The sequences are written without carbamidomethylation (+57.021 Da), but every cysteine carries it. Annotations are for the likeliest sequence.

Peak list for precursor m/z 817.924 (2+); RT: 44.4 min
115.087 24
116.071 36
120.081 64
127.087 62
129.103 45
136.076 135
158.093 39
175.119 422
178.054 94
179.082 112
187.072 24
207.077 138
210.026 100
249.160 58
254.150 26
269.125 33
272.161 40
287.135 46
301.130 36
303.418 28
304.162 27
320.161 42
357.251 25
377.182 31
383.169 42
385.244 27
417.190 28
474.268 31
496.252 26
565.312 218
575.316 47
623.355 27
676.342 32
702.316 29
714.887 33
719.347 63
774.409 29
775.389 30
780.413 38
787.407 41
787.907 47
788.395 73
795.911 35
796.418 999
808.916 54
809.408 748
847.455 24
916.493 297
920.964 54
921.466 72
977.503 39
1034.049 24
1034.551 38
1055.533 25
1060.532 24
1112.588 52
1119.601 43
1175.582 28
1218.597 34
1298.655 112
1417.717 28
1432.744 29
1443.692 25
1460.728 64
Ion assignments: y1 +R 175.12 | y2 +E 304.16 | y4 +GL 474.27 | y5 +T 575.32 | y8 +PMI 916.49 | y10^2+ +GR 565.31 | y13^2+ +IGE 714.89 | b1 +(+43.01)-Y 207.08 | b2 +I 320.16 | b3 +G 377.18 | b6 +EGR 719.35 | b9 +PMI 1060.53 | b11 +TG 1218.60 | b13 +LE 1460.73 | y1-17 158.09 | y2-17 287.14 | y10-17 1112.59 | y12-17 1298.66 | b6-17 702.32 | b13-17 1443.69 | a1 179.08 | prec-18^2+ 808.92 | prec-17^2+ 809.41 | int(GE) 187.07 | int(ITG-18) 254.15 | int(ITG) 272.16 | int(ITGL) 385.24 | Imm-Y 136.08
Best match: (+43.01)-YIGEGRPMITGLER, probability 90%
Modifications: carbamylation on the N-terminus
Elemental formula: C70H115N21O22S
Theoretical neutral mass: 1633.8246 Da
Intensity explained: 55%
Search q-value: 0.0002
Taxon: Candidatus Nitrospira
Order not fixed by the main ion series: G5-R6, P7-I9

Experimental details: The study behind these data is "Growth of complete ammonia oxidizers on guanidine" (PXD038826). Sample from Candidatus Nitrospira inopinata. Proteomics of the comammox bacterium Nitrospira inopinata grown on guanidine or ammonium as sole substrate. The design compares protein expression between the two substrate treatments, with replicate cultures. Proteins were cut into peptides with trypsin. MS instrument: Q Exactive HF | fragmentation: HCD.